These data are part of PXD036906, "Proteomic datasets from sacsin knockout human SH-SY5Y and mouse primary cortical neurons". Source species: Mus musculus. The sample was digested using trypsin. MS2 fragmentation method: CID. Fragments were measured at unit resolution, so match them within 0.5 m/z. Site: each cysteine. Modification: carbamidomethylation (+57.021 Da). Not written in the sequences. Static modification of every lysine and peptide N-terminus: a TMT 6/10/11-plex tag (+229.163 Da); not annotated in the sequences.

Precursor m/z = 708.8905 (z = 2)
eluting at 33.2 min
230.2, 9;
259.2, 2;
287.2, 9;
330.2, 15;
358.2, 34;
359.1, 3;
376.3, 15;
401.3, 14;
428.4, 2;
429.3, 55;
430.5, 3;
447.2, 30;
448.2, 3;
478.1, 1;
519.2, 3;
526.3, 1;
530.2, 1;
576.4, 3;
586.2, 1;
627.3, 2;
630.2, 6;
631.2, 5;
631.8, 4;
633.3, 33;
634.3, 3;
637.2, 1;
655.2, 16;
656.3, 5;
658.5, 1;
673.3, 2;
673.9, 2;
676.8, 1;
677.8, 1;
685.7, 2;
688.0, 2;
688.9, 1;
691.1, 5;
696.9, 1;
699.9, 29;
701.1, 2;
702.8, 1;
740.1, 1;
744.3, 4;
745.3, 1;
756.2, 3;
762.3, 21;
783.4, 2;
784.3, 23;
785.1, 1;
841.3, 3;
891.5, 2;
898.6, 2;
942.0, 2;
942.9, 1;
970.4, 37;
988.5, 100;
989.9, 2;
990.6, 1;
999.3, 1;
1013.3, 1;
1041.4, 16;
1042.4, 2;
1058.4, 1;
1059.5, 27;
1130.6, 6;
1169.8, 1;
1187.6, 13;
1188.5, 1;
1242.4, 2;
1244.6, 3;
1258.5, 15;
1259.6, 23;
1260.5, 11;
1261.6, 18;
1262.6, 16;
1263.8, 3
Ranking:
1) GAAPEEGEAK - 0.99
Formula: C55[13C]8H103N13[15N]2O21
Theoretical neutral mass: 1415.7662 Da
Mass error: +0.2 ppm
Intensity explained: 73%
Bonds covered: 9 of 9
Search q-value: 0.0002
Protein: Brain acid soluble protein 1 (Basp1, Q91XV3)
Protein positions: 137-146
Species: Mus musculus
Neutral mass: 1415.766 Da
Peptide ends: one end was not made by the enzyme
Ion assignments:
y_1 376.3
y_2 447.2
y_3 576.4
y_4 633.3
y_5 762.3
y_6 891.5
y_7 988.5
y_8 1059.5
y_9 1130.6
b_1 287.2
b_5 655.2
b_6 784.3
b_7 841.3
b_8 970.4
b_9 1041.4
y_5-H2O 744.3
a_2 330.2
a_3 401.3
a_5 627.3
b_2 or y_1-H2O 358.2
b_3 or y_2-H2O 429.3
precursor-H2O++ 699.9
y_2 M+1 448.2
y_4 M+1 634.3
b_5 M+1 656.3
y_5-H2O M+1 745.3
b_6 M+1 785.1
b_9 M+1 1042.4